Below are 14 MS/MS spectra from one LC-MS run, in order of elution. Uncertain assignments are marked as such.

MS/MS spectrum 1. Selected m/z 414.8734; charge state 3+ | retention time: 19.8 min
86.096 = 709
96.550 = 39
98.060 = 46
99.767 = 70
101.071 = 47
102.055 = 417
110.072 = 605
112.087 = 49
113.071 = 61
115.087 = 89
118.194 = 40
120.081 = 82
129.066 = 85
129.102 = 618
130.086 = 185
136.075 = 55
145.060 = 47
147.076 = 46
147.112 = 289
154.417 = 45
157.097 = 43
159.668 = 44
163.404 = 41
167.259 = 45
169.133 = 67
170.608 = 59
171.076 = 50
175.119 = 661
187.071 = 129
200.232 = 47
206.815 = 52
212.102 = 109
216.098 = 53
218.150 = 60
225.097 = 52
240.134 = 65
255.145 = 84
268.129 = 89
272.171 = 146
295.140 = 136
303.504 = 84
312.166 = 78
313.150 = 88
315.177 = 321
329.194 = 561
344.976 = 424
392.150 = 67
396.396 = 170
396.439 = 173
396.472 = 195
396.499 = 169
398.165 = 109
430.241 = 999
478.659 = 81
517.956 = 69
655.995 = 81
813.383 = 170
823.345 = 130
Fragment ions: immonium E 102.055, immonium R-NH3 112.087, a2 169.133, y1 175.119, internal-AGS 216.098, y2-NH3 255.145, y2 272.171, internal-PNT-H2O 295.140, y3-NH3 312.166, internal-PNT 313.150, y3 329.194, y4 430.241
Call: VPNTAGSGETGPR
Estimated probability: 90%
Modifications: none; Monoisotopic mass: 1241.6000 Da; Mass error: -1.3 ppm

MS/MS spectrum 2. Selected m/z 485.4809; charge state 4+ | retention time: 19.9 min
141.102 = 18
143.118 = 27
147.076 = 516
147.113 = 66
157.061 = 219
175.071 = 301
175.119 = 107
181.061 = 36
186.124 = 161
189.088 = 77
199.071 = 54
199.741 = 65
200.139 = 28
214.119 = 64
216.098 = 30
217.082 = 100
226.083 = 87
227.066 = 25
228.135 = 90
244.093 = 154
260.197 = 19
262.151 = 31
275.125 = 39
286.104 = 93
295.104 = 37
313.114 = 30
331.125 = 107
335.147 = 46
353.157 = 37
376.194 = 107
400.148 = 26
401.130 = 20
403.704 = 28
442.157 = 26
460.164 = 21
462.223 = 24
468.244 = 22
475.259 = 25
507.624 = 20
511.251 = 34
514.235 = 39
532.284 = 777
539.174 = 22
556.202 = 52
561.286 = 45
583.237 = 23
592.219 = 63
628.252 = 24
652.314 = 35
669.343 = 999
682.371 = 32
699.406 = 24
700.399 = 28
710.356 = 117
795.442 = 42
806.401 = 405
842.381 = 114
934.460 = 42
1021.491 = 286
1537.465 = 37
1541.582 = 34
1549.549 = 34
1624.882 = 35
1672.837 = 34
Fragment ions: a2 147.076, b2-H2O 157.061, b2 175.071, y1 175.119, internal-NV-CO 186.124, internal-SE-CO 189.088, internal-SE-H2O 199.071, internal-NL-CO 200.139, internal-NV 214.119, internal-SQ 216.098, internal-SE 217.082, internal-NL 228.135, b3-H2O 244.093, y2 262.151, internal-HH 275.125, b4-H2O 331.125, internal-SQH-H2O 335.147, internal-SQH 353.157, y3 376.194, y7^2 403.704, b5-H2O 460.164, y4 475.259, y9^2 511.251, y5 532.284, b6 592.219, y6-NH3 652.314, y6 669.343, y7 806.401, y8 934.460, y9 1021.491
Call: SSSSENLNVSQHHGVNSR
Estimated probability: 99%
Modifications: none; Monoisotopic mass: 1937.8940 Da; Mass error: +0.3 ppm

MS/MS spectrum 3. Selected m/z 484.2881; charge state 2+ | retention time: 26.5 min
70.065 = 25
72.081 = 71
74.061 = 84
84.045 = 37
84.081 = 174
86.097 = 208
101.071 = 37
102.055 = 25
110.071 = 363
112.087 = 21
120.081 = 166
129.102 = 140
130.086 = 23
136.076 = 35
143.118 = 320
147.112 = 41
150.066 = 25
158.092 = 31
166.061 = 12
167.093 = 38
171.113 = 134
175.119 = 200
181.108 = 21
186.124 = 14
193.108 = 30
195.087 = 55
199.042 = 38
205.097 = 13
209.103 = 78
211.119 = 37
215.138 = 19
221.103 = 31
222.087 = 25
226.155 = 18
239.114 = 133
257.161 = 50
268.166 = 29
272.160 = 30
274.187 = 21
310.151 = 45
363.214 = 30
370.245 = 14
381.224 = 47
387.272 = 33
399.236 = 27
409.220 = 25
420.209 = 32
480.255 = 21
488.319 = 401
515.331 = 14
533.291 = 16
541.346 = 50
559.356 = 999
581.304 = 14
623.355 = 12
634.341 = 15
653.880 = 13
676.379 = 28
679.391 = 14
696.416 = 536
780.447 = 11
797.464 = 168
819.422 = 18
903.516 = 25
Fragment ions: immonium V 72.081, immonium T 74.061, immonium L/I 86.097, immonium H 110.071, immonium R-NH3 112.087, a2 143.118, y1-NH3 158.092, b2 171.113, y1 175.119, internal-HA-CO 181.108, internal-HA 209.103, internal-TH-CO 211.119, internal-LT 215.138, internal-TH-H2O 221.103, internal-TH 239.114, y2-NH3 257.161, b3 272.160, y2 274.187, internal-THA 310.151, y3-NH3 370.245, a4 381.224, y3 387.272, y7^2 399.236, b4 409.220, b5 480.255, y4 488.319, y5-H2O 541.346, y5 559.356, b6 581.304, b7-H2O 676.379, y6-NH3 679.391, y6 696.416, y7 797.464
Call: GLTHATLVR
Estimated probability: 99%
Modifications: none; Monoisotopic mass: 966.5611 Da; Mass error: +0.6 ppm; Organism: Schistosoma mansoni

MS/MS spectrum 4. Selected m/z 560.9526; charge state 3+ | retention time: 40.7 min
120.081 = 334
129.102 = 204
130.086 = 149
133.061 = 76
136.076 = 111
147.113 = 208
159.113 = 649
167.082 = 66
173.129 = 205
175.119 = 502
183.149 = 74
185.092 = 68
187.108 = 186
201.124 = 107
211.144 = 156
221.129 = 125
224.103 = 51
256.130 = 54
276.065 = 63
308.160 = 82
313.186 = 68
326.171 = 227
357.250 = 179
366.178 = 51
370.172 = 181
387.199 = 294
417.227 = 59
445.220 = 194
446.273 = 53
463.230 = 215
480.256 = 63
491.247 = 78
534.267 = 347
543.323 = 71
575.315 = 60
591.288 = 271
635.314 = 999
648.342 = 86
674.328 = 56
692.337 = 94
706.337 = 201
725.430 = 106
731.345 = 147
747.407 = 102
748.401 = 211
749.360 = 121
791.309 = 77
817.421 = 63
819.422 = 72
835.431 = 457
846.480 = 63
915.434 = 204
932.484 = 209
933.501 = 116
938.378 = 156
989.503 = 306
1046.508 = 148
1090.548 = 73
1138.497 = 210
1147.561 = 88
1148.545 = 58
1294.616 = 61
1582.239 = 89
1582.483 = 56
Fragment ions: immonium F 120.081, y1-H2O 129.102, y1-NH3 130.086, y1 147.113, a2 159.113, b2 187.108, b3-H2O 256.130, internal-DPI 326.171, y3 357.250, y9 1046.508, y10 1147.561, y11 1294.616
Call: SVSLFTGSNC[Carbamidomethyl]RDPIK
Estimated probability: 99%
Modifications: carbamidomethylation on C10; Monoisotopic mass: 1679.8301 Da; Mass error: +3.5 ppm; Organism: Schistosoma mansoni

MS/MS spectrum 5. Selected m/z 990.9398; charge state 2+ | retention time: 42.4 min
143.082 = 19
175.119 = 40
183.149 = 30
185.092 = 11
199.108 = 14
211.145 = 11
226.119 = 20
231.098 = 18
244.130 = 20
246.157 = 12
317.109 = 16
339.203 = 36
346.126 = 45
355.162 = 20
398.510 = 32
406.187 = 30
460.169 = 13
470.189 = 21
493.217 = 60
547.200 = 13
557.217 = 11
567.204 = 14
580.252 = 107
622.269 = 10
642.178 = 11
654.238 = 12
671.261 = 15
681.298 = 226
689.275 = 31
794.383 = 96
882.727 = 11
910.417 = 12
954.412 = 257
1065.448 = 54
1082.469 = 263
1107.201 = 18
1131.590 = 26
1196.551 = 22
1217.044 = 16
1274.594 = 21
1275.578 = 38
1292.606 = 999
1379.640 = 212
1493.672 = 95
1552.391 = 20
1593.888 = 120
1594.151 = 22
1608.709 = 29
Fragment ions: b2 143.082, y1 175.119, internal-PI-CO 183.149, internal-SP 185.092, internal-PI 211.145, b3-H2O 226.119, internal-TE 231.098, b3 244.130, y2 246.157, internal-DNS 317.109, internal-PIQ 339.203, internal-TED 346.126, b4-H2O 355.162, y3 406.187, internal-TEDN 460.169, b5-H2O 470.189, y4 493.217, y5 580.252, b7-H2O 671.261, y6 681.298, b7 689.275, y7 794.383, y8 954.412, y9-NH3 1065.448, y9 1082.469, y11-H2O 1274.594, y11-NH3 1275.578, y11 1292.606, y12 1379.640, y13 1493.672, y14 1608.709
Call: AATEDNSPIQC[Carbamidomethyl]ITSSC[Carbamidomethyl]AR
Estimated probability: 99%
Modifications: carbamidomethylation on C11 and carbamidomethylation on C16; Monoisotopic mass: 1979.8677 Da; Mass error: -1.3 ppm

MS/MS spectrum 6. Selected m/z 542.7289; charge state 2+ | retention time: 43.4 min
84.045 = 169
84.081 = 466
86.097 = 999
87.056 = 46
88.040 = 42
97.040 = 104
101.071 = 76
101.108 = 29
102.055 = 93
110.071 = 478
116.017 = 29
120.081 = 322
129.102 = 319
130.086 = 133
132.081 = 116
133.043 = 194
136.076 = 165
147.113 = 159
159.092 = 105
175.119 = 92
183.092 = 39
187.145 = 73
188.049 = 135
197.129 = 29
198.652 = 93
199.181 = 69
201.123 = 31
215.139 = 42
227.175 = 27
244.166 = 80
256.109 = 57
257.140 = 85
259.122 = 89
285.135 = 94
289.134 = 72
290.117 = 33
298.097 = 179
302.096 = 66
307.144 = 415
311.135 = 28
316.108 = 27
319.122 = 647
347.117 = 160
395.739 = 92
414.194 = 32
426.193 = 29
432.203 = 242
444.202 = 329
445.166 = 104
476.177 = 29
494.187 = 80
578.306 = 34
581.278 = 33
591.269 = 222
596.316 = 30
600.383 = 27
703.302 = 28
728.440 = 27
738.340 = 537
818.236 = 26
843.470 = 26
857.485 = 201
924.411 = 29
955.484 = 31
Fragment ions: immonium K-NH3 84.081, immonium K 101.108, immonium H 110.071, immonium F 120.081, y1-H2O 129.102, y1-NH3 130.086, a1 133.043, y1 147.113, immonium W 159.092, internal-FH-CO 257.140, internal-FH 285.135, y2-H2O 289.134, y2-NH3 290.117, internal-HC[Carbamidomethyl] 298.097, y2 307.144, a2 319.122, b2 347.117, y3-H2O 426.193, internal-FFH 432.203, y3 444.202, internal-FHC[Carbamidomethyl] 445.166, b3-H2O 476.177, b3 494.187, y4 591.269, y5 738.340, y6 924.411
Call: C[Carbamidomethyl]WFFHC[Carbamidomethyl]K
Estimated probability: 99%
Modifications: carbamidomethylation on C1 and carbamidomethylation on C6; Monoisotopic mass: 1083.4419 Da; Mass error: +1.3 ppm; Organism: Schistosoma mansoni

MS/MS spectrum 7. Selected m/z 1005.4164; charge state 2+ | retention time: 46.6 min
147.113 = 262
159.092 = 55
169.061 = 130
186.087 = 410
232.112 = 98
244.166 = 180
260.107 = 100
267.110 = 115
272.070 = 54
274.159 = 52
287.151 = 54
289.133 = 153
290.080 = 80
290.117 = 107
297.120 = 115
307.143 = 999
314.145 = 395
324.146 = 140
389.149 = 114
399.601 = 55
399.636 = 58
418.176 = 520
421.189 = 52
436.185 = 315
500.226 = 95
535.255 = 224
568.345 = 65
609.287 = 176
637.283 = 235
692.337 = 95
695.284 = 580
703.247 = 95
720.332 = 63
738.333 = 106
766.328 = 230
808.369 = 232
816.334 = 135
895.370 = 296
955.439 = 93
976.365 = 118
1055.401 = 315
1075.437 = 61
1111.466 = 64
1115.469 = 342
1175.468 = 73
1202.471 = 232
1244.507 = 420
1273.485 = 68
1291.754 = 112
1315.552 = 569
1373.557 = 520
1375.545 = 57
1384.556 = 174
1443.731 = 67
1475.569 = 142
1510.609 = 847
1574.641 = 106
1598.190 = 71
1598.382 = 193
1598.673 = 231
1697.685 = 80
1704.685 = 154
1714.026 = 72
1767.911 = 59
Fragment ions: y1 147.113, immonium W 159.092, b2-NH3 169.061, b2 186.087, internal-C[Carbamidomethyl]V-CO 232.112, internal-C[Carbamidomethyl]V 260.107, internal-HE 267.110, internal-EC[Carbamidomethyl]-H2O 272.070, y2-H2O 289.133, internal-EC[Carbamidomethyl] 290.080, y2-NH3 290.117, b3-NH3 297.120, y2 307.143, b3 314.145, internal-WH 324.146, internal-C[Carbamidomethyl]VE 389.149, y3-H2O 418.176, internal-C[Carbamidomethyl]FL 421.189, y3 436.185, b4 500.226, y4 535.255, a5 609.287, b5 637.283, y5 695.284, a6 738.333, b6 766.328, y6 808.369, b7 895.370, y7 955.439, b8 1055.401, y8 1115.469, b9 1202.471, y9 1244.507, b10 1315.552, y10 1373.557, b11 1475.569, y11 1510.609, b12 1574.641
Call: GQQWHEEC[Carbamidomethyl]FLC[Carbamidomethyl]VEC[Carbamidomethyl]K
Estimated probability: 99%
Modifications: carbamidomethylation on C8, carbamidomethylation on C11 and carbamidomethylation on C14; Monoisotopic mass: 2008.8230 Da; Mass error: -2.4 ppm

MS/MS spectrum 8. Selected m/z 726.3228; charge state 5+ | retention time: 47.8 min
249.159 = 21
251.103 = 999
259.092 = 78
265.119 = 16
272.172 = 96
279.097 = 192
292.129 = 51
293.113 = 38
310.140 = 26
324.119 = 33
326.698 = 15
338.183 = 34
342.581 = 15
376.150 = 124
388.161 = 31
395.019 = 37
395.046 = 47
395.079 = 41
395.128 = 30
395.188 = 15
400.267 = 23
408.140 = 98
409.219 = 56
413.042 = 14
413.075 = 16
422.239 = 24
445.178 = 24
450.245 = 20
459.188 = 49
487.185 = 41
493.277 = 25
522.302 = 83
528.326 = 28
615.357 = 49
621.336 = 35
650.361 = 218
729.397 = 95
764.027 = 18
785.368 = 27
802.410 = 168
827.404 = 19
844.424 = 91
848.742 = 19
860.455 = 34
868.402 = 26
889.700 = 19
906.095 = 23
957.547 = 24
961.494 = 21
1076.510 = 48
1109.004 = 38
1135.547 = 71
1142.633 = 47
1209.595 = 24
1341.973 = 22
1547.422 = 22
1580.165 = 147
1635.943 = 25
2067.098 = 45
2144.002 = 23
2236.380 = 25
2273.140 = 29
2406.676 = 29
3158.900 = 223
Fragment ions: a2 251.103, internal-EE 259.092, internal-YE-CO 265.119, y2 272.172, b2 279.097, internal-YQ 292.129, internal-YE 293.113, internal-PDY 376.150, internal-SYH 388.161, y3 400.267, b3 408.140, y4 528.326, y5 615.357, y6 729.397, y7-NH3 827.404, y7 844.424, y21^3 868.402, y22^3 906.095, y9 1135.547
Call: DYEEPDYISYHGFYM[Oxidation]RPPTDYQDNSQKPR
Estimated probability: 90%
Modifications: oxidation on M15; Monoisotopic mass: 3626.5685 Da; Mass error: +2.5 ppm

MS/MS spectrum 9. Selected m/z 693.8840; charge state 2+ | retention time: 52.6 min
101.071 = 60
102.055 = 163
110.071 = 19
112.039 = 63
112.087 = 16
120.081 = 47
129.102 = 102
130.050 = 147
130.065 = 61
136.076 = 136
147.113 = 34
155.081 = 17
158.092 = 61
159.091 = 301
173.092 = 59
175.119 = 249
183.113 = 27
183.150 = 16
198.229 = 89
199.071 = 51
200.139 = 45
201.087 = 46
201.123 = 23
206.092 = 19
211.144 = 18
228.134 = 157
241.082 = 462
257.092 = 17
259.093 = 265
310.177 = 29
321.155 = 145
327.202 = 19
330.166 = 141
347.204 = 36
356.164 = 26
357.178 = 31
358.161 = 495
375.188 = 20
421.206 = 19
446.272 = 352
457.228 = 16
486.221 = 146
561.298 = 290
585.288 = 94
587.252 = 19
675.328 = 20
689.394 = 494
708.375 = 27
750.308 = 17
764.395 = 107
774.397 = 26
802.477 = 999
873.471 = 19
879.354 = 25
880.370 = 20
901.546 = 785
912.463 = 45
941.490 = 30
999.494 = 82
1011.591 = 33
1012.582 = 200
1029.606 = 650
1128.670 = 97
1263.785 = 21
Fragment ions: immonium Q 101.071, a1 102.055, immonium R-NH3 112.087, b1 130.050, internal-AT-H2O 155.081, y1-NH3 158.092, internal-AT 173.092, y1 175.119, internal-VQ-CO 200.139, internal-VQ 228.134, b2-H2O 241.082, b2 259.093, internal-VQV 327.202, a3 330.166, y3 347.204, internal-EVQ 357.178, b3 358.161, y4 446.272, b4 486.221, y5 561.298, b5 585.288, y6 689.394, y7 802.477, y8 901.546, b8 941.490, y9-H2O 1011.591, y9-NH3 1012.582, y9 1029.606, y10 1128.670
Call: [Acetyl]-SEVQVLKDVATR
Estimated probability: 99%
Modifications: acetylation on the N-terminus; Monoisotopic mass: 1385.7514 Da; Mass error: +1.4 ppm

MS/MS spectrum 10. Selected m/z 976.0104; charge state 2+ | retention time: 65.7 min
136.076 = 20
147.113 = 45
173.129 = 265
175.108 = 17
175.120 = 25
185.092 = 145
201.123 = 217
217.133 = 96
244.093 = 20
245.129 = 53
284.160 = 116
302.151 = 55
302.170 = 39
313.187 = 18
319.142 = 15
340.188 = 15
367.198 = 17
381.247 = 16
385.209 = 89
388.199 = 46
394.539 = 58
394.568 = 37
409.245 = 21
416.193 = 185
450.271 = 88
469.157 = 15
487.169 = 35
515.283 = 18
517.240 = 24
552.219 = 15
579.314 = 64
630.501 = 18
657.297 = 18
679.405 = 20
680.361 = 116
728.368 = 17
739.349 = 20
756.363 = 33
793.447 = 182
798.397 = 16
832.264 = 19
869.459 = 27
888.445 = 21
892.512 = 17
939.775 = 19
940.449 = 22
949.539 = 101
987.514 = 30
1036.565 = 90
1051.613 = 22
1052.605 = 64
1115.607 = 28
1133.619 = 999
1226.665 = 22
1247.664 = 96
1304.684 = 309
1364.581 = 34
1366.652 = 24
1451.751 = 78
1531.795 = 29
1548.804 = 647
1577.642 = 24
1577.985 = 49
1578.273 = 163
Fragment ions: y1 147.113, a2 173.129, internal-PS 185.092, b2 201.123, internal-PF-CO 217.133, internal-PF 245.129, b3-H2O 284.160, internal-PFG 302.151, b3 302.170, internal-FGN 319.142, b4-H2O 385.209, internal-PFGN 416.193, y4 450.271, y5 579.314, y6 680.361, y7 793.447, y8 892.512, y9 949.539, y10 1036.565, y11-H2O 1115.607, y11 1133.619, y12 1247.664, y13 1304.684, y14 1451.751, y15 1548.804
Call: TVTTPFGNPSGVLTEGFVK
Estimated probability: 99%
Modifications: none; Monoisotopic mass: 1950.0098 Da; Mass error: -1.8 ppm

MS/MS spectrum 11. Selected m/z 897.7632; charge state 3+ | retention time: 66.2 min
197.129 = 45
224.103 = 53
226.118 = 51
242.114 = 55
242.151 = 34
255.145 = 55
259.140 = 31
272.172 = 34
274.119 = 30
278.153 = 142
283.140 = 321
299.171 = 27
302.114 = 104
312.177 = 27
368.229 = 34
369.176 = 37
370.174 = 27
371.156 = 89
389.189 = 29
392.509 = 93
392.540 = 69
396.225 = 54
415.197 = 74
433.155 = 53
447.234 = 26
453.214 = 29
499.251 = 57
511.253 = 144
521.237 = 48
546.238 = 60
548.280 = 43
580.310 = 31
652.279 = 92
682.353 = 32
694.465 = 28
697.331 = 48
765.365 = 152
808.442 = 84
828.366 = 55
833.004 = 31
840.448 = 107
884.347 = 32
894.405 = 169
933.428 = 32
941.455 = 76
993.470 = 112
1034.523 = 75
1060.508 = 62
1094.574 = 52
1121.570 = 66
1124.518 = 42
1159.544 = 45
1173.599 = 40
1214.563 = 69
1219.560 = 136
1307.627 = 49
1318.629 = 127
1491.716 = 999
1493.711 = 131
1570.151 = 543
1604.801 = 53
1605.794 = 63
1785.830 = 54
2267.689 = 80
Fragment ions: b3-H2O 242.114, y2 278.153, internal-PGQ 283.140, internal-GQL 299.171, internal-SPGQ 370.174, internal-PSGE 371.156, y3-H2O 389.189, internal-PGQL 396.225, internal-LDW 415.197, internal-DWM 433.155, internal-PSGEK 499.251, internal-PGQLD 511.253, y4 521.237, internal-LDWM 546.238, y5 652.279, internal-PGQLDW 697.331, y6 765.365, y7 894.405, y8 993.470, y9 1121.570, y20-NH3^2 1159.544, y11 1307.627, y13 1491.716, y14 1604.801, y14 13C 1605.794
Call: TASPGQLDWMLPSGEKVEIMNEMK
Estimated probability: 90%
Modifications: none; Monoisotopic mass: 2690.2754 Da; Mass error: -2.8 ppm

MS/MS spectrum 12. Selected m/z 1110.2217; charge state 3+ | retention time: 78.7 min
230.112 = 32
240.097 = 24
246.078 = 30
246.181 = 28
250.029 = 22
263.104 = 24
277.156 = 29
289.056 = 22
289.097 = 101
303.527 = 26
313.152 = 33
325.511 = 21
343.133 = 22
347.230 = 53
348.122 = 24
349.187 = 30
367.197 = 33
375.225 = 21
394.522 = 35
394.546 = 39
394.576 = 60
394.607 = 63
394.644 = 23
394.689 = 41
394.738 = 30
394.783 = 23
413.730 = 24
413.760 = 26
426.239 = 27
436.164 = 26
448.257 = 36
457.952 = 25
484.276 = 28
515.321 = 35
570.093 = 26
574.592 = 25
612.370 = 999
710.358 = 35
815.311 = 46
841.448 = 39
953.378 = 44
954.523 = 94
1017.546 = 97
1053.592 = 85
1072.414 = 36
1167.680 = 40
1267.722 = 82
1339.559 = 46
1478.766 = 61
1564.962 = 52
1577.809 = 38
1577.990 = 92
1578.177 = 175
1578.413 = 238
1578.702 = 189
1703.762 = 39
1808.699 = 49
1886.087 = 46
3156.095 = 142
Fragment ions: internal-TQ 230.112, y2 246.181, internal-YL 277.156, b2 289.097, y3 347.230, internal-PPAT 367.197, b3 436.164, y5 515.321, y6 612.370, b6 815.311, y8 841.448, y9 954.523, y10 1053.592, b8 1072.414, y12 1267.722, b11-H2O 1339.559
Call: C[Carbamidomethyl]QFSEYQEATIGAAYLTQTIVLNDPPATVK
Estimated probability: 90%
Modifications: carbamidomethylation on C1; Monoisotopic mass: 3327.6333 Da; Mass error: +3.0 ppm

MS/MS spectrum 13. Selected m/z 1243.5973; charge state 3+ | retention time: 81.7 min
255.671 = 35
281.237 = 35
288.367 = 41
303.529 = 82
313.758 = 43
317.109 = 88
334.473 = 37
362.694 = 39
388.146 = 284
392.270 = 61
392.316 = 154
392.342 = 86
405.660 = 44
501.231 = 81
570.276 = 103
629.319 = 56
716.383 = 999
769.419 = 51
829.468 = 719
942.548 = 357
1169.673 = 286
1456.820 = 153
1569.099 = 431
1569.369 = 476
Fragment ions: b3 317.109, b4 388.146, b5 501.231, internal-PTEEL 570.276, y6 716.383, y7 829.468, y8 942.548, y10 1169.673, y13 1456.820
Call: DSNAISSDTASSLSDDGQLTC[Carbamidomethyl]FSTVNLILPTEELK
Estimated probability: 60%
Runners-up: something else, probability 40%

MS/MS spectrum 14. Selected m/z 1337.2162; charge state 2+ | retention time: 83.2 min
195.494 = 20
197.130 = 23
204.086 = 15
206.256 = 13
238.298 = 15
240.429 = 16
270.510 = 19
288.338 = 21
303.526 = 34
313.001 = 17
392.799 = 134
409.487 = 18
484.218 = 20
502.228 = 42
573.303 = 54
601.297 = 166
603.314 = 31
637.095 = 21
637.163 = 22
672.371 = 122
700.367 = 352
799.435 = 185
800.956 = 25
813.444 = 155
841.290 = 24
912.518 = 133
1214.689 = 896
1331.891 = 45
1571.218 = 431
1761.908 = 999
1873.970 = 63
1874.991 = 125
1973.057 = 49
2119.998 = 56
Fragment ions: b2 197.130, internal-PPGSY 502.228, a6 573.303, b6 601.297, internal-PGSYVV 603.314, a7 672.371, b7 700.367, b8 799.435, b9 912.518, y10 1214.689, y15 1761.908, y16 1874.991
Call: VPPGSYVVIPSTFDPNIEVNFILR
Estimated probability: 90%
Modifications: none; Monoisotopic mass: 2672.4214 Da; Mass error: -1.3 ppm

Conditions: This sample is of Schistosoma mansoni origin. Sample details: material: esophageal fragment; time: adult, 45 days after mouse infection. Enzyme: trypsin.